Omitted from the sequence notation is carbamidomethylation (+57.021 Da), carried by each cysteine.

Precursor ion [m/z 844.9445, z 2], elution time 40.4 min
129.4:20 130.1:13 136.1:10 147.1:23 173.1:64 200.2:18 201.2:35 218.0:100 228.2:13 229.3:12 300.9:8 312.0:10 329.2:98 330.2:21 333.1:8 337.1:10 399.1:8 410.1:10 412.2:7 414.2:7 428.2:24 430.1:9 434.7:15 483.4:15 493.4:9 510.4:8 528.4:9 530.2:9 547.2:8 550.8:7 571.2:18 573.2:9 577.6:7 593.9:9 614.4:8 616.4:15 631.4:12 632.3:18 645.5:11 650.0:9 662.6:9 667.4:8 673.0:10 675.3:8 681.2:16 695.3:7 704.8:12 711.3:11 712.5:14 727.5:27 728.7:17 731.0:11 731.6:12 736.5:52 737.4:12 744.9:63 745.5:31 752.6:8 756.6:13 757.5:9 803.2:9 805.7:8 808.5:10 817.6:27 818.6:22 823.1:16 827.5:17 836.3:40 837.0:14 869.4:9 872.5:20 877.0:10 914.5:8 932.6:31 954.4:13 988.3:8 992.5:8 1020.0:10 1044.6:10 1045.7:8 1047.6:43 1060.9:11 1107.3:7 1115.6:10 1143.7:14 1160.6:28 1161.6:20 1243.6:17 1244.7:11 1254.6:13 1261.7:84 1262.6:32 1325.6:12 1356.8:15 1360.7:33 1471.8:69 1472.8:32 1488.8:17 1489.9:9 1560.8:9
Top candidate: TVQVTLDDNRTLDAK, probability 0.99
PTMs: none | Formula: C70H121N21O27 | Calculated monoisotopic mass: 1687.8741 Da | Cleavages seen: 12 of 14 | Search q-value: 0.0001 | Precursor neutral mass: 1687.874 Da | Residues the ladder does not order: T1-V2, N9-R10
Peaks accounted for: 130.1 is y(1)-NH3, 147.1 is y(1), 173.1 is a(2), 200.2 is y(2)-H2O, 201.2 is b(2), 218.0 is y(2), 329.2 is b(3), 333.1 is y(3), 428.2 is b(4), 547.2 is y(5), 614.4 is a(6), 631.4 is y(11) 2+, 736.5 is b(13) 2+, 744.9 is y(13) 2+, 817.6 is y(7), 836.3 is precursor-H2O 2+, 872.5 is b(8), 914.5 is y(8)-H2O, 932.6 is y(8), 1047.6 is y(9), 1160.6 is y(10), 1161.6 is y(10) 13C, 1243.6 is b(11), 1261.7 is y(11), 1262.6 is y(11) 13C, 1356.8 is b(12), 1360.7 is y(12), 1471.8 is b(13), 1472.8 is b(13) 13C, 1488.8 is y(13), 1489.9 is y(13) 13C

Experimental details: The biological source of the sample is Methylorubrum extorquens PA1. Recorded for this sample: strain: PA1; material: bacterial cells; setting: in planta (Arabidopsis thaliana phyllosphere). Proteins were proteolysed with trypsin. The mass spectrometer used was Orbitrap Fusion, with HCD as the fragmentation method. The fragment scans are low resolution (about ±0.5 m/z).